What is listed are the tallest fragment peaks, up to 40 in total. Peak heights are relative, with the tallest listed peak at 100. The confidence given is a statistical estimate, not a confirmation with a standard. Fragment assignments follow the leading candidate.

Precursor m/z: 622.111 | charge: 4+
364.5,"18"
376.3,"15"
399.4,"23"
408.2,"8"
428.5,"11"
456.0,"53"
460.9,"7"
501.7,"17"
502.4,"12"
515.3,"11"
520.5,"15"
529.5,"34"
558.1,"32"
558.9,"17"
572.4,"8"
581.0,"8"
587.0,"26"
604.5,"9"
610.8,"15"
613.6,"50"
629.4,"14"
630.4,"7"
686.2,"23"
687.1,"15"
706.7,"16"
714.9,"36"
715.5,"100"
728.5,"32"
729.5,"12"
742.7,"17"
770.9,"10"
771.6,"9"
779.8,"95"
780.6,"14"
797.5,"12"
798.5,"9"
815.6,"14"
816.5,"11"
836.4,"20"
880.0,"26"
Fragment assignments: y1 376.3; y5++ 428.5; y10++ 714.9; y11++ 779.8; y12++ 836.4; y13+++ 587.0; b4 572.4; b5 629.4; b6 728.5; b7 815.6; b7++ 408.2; b9++ 529.5; b10++ 558.1; b13++ 742.7; b7-H2O 797.5; b12++ or y9++ 686.2; b5 13C 630.4; b6 13C 729.5
Rank 1: (+229.16)-AISAGVSLEGQQLFQTIHK(+229.16), high, 99%
Formula: C106[13C]8H187N27[15N]2O32; Cleavages seen: 10 of 18; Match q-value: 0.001; Taxon: Homo sapiens; Precursor neutral mass: 2484.415 Da; Cleavage: one end was not made by the enzyme; Stretches of unproven order: A1-A4, Q11-L13, Q15-H18

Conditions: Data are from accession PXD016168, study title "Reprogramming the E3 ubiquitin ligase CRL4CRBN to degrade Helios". Sample species: Homo sapiens. Sample details: run type: fraction series; strain: Jurkat; material: cells; health: T-cell acute lymphoblastic leukemia cell line; time: 4 hours; tmt channels: vehicle (DMSO) x3, ALV1 1 µM, ALV2 1 µM; fraction: 10. For digestion, trypsin was used. MS2 spectra: CID, acquired on Orbitrap Fusion Lumos. Low-resolution MS/MS; allow 0.5 m/z on fragment masses.